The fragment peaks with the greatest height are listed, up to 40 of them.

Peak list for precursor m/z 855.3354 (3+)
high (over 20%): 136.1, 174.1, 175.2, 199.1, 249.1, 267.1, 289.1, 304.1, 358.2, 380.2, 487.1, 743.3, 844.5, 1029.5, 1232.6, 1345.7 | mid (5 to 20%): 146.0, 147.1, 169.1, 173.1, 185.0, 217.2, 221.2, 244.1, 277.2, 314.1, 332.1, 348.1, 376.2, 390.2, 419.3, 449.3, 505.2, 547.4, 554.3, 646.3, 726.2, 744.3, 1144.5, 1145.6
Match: (ac)-MDSEYYSGDQSDDGGATPVQDER [99%]
Modified residues: acetylation on the N-terminus
Formula: C103H150N28O47S
Theoretical neutral mass: 2562.9929 Da
Precursor mass error: -3.3 ppm
Matched intensity: 55%
Cleavages seen: 12 of 22
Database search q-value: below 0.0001
From protein: Protein IWS1 homolog (IWS1, Q96ST2)
Fragment ions:
y6 743.3
y2 304.1
b3-H2O 358.2
b1 174.1
b4-H2O or y9^2 487.1
y7 844.5
b2 289.1
Imm-Y 136.1
y10 1029.5
b3 376.2
b4 505.2
y4 547.4
y11 1144.5
a1 146.0
y6 13C 744.3
a3 348.1
y3 419.3
y5 646.3

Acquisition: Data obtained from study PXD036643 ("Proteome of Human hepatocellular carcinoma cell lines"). The sample originates from Homo sapiens. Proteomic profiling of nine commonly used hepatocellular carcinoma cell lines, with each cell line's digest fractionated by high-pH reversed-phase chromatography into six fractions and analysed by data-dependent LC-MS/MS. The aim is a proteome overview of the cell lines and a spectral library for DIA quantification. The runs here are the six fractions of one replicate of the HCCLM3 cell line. Experimental condition: run type: fraction series; strain: HCCLM3; material: cultured cells; health: hepatocellular carcinoma; medium: DMEM with 10% fetal bovine serum; extract: whole-cell lysate tryptic peptides, high-pH reversed-phase fractionated; fraction: 1. Digestion: trypsin. Mass spectrometer Q Exactive HF, fragmentation HCD. Expect fragment mass errors of up to 0.5 m/z.